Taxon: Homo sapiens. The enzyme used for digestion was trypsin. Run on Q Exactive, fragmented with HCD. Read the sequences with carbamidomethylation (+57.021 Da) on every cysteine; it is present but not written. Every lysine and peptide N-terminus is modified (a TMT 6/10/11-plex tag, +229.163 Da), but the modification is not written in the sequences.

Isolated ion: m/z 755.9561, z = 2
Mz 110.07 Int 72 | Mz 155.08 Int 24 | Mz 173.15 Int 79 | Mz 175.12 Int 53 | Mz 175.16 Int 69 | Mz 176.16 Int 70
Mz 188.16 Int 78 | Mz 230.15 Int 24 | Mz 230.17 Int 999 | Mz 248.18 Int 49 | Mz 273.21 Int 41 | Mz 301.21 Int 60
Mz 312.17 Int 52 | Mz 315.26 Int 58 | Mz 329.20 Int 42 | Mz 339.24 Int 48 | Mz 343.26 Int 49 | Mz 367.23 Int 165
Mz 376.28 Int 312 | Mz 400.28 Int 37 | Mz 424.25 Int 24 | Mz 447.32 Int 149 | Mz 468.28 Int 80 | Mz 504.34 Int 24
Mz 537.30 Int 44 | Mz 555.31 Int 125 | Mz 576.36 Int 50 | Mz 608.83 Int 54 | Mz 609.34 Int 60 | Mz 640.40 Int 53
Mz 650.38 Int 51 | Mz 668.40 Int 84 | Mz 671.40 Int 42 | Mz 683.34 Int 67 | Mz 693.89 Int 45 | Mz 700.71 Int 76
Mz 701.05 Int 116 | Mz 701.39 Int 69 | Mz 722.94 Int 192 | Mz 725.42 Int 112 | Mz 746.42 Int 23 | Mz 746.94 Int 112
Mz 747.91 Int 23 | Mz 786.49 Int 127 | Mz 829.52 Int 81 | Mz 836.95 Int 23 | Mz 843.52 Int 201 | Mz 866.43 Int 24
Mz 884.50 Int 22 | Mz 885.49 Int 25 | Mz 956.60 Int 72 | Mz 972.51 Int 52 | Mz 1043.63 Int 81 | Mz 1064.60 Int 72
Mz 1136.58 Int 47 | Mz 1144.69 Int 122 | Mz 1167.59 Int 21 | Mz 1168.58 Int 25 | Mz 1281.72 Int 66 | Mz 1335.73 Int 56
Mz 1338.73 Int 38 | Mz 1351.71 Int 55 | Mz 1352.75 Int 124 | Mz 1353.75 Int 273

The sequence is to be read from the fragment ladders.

The precursor ion at m/z 755.9561 carries charge 2+, so its neutral mass is 1509.898 Da.

Reading the y ions from the C-terminus, with water plus a proton (19.018) as the start:
y1 376.28: +357.26 = K(+229.16)
y2 447.32: +71.04 = A
y3 576.36: +129.04 = E
y5 786.49: +210.13 = a gap that may be L/I + P (this step gives no order)
y6 843.52: +57.03 = G
y7 956.60: +113.08 = L/I
y8 1043.63: +87.03 = S
y9 1144.69: +101.06 = T
Remaining mass between the last y ion and MH+: 366.21 = H with the terminal +229.16

We read the b series from the N-terminus, starting from a proton (1.007):
b1 367.23: +366.22 = H with the terminal +229.16
b2 468.28: +101.05 = T
b3 555.31: +87.03 = S
b4 668.40: +113.09 = L/I
b5 725.42: +57.02 = G
b(n) 1064.60: +339.18 = a gap that this step does not resolve
The whole peptide (MH+ - H2O) lies 428.29 above the last b ion, matching a gap that may be A + K(+229.16) (this step gives no order)

These steps get as far as HTSLG[210.13 Da]EAK, leaving the gaps open. L stands for leucine or isoleucine, which have the same mass.

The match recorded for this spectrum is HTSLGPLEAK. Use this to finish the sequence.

210.13 Da is PL, whose residues add up to 210.137.
Its calculated mass is 1509.892 Da, and the precursor gives 1509.898.

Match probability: 99%
Fragment annotation:
m/z 376.28: y1
m/z 447.32: y2
m/z 576.36: y3
m/z 786.49: y5
m/z 843.52: y6
m/z 956.60: y7
m/z 1043.63: y8
m/z 1144.69: y9
m/z 367.23: b1
m/z 468.28: b2
m/z 555.31: b3
m/z 668.40: b4
m/z 725.42: b5
m/z 1064.60: b8
m/z 537.30: b3-H2O
m/z 650.38: b4-H2O
m/z 339.24: a1
m/z 640.40: a4
m/z 746.94: precursor-H2O++
m/z 110.07: Imm-H
m/z 230.17: whole tag